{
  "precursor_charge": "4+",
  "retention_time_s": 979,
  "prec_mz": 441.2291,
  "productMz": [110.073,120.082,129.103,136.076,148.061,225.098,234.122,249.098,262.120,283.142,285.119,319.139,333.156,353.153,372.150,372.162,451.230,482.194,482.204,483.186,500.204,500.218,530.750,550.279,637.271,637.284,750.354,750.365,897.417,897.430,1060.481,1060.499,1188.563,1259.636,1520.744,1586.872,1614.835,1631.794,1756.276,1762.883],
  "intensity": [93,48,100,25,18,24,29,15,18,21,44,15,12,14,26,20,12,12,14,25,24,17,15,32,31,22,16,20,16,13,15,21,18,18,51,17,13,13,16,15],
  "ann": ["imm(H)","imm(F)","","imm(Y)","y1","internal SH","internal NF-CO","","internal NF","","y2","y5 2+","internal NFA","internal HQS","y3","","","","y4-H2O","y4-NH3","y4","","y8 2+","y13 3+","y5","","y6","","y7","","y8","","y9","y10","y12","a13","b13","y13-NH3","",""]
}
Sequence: LKNFAKYFLHQSHE
Chance of being right: 0.99
Other contenders: nothing close
Mods: none
Monoisotopic mass: 1760.8998 Da
Precursor error: -7.1 ppm
Matched intensity: 69%
Bond coverage: 12 of 13
Neutral mass: 1760.887 Da
Order not shown by the fragments: N3-F4

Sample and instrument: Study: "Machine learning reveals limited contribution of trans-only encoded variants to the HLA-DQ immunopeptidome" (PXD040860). organism=Homo sapiens. Conditions of this sample: run type: fraction series; strain: IHW09100; material: HLA-homozygous B lymphoblastoid cells; medium: RPMI with 15% fetal bovine serum and sodium pyruvate; extract: HLA-DQ-bound peptides (SPVL3 antibody affinity eluate); fraction: RP-HPLC fraction 22. Sample preparation did not include digestion with a protease. Mass spectrometer used: TripleTOF 5600.